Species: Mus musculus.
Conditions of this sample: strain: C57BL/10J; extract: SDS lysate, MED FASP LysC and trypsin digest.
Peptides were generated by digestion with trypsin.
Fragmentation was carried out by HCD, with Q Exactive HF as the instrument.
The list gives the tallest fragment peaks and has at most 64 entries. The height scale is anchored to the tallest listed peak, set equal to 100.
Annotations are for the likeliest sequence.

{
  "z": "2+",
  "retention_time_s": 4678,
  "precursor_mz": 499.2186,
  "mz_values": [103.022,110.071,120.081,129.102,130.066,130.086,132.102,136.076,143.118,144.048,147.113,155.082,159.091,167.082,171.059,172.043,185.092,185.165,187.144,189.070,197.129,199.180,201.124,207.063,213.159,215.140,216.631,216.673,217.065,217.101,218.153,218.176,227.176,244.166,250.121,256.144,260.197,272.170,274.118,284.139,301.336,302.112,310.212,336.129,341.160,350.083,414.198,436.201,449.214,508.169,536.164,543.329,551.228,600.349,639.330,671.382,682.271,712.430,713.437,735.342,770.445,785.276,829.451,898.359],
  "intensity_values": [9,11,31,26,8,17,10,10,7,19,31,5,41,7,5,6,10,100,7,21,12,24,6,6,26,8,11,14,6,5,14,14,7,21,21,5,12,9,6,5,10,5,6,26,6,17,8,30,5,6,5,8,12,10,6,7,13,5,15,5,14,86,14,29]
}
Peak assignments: y1 (147.11); y2 (250.12); y3 (436.20); y4 (551.23); y5 (682.27); y6 (785.28); y7 (898.36); b2 (213.16); y1-H2O (129.10); y1-NH3 (130.09); a2 (185.17); int LC (217.10); int DW-CO (274.12); int DW (302.11); int CMD (350.08); int CMDW (536.16); immonium W (159.09)
What it could be:
* VLCMDWCK - 0.99
Modifications: none; Precursor mass error: -0.5 ppm; Matched intensity: 49%; Bond coverage: 7 of 7; Order not fixed by the main ion series: none